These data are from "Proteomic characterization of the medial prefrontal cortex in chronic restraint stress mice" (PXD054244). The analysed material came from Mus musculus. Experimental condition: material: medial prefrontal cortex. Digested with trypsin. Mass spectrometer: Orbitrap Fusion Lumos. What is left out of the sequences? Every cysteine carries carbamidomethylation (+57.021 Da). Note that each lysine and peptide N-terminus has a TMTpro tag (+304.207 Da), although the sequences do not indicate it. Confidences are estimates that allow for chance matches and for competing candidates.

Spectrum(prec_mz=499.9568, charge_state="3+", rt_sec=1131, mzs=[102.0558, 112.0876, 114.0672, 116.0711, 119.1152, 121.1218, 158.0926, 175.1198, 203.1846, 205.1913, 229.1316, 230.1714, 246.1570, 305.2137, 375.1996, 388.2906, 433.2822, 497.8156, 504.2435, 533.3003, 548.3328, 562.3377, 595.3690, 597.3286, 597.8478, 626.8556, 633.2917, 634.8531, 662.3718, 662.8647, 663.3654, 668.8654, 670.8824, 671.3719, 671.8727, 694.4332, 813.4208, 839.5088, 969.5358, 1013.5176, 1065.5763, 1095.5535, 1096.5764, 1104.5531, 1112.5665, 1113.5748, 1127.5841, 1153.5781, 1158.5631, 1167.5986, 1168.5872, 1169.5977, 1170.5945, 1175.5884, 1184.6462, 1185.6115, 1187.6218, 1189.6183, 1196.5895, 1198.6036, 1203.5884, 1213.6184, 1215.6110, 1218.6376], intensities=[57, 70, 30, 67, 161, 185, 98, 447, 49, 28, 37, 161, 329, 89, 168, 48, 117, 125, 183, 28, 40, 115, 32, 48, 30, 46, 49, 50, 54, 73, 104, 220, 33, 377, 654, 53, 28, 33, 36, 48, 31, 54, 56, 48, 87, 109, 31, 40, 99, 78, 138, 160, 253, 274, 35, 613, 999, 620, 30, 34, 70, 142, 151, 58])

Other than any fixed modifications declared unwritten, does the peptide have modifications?
Negative.

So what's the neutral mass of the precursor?
Neutral mass = 3 × (m/z − 1.00728) = 1496.849 Da.

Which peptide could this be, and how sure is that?
QKEEEAR
ID confidence: 0.99

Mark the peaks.
y1 (175.12), y2 (246.16), y3 (375.20), y4 (504.24), y5 (633.29), y6 (1065.58), y6^2 (533.30), b3^2 (497.82), b4^2 (562.34), b5^2 (626.86), b6^2 (662.37), y1-NH3 (158.09), y2-NH3 (229.13), imm(E) (102.06), imm(R-NH3) (112.09), intact tag (305.21)

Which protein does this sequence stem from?
RNA demethylase ALKBH5 (Alkbh5, Q3TSG4), residues 78 to 84; the same sequence is also encoded elsewhere (other genes: 1).

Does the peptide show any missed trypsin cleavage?
The number of missed sites is 1: after K2.

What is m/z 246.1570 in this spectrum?
At m/z 246.1570: y2, corresponding to the last 2 residues (AR), charge 1+.

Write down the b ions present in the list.
b3, b4, b5 and b6.